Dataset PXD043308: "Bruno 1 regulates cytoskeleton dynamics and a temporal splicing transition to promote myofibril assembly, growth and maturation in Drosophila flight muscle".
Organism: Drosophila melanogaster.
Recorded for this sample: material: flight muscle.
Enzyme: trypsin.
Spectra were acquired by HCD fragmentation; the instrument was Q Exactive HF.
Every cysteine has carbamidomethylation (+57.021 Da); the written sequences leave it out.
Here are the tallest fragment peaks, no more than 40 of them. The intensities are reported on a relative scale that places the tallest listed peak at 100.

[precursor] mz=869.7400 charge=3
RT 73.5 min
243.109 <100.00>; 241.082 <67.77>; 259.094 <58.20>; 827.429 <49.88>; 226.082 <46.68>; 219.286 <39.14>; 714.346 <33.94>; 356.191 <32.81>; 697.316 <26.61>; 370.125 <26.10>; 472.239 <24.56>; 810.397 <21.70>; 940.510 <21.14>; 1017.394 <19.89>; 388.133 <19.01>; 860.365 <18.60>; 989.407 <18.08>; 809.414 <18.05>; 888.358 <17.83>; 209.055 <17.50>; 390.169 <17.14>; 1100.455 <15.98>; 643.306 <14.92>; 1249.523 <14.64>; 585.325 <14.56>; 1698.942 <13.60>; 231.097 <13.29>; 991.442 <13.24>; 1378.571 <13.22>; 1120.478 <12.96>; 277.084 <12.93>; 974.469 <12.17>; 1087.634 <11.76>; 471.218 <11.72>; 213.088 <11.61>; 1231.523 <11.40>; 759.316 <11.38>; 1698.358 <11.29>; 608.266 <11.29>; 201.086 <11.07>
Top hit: NQIDTAALIEM[+15.9949]LTGKGEEEEEEAA (high)
Molecular formula: C107H175N27O46S
Calculated monoisotopic mass: 2606.1905 Da
Precursor mass error: +2.9 ppm
Explained intensity: 66%
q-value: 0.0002
Ion assignments: 1120.48 = y10; 243.11 = b2; 356.19 = b3; 471.22 = b4; 643.31 = b6; 714.35 = b7; 827.43 = b8; 940.51 = b9; 226.08 = b2-NH3; 697.32 = b7-NH3; 809.41 = b8-H2O; 810.40 = b8-NH3; 201.09 = int EA; 231.10 = int EE-CO; 241.08 = int EE-H2O; 259.09 = int EE; 277.08 = int EM[+15.9949]; 370.13 = int EEE-H2O; 388.13 = int EEE; 390.17 = int IEM[+15.9949]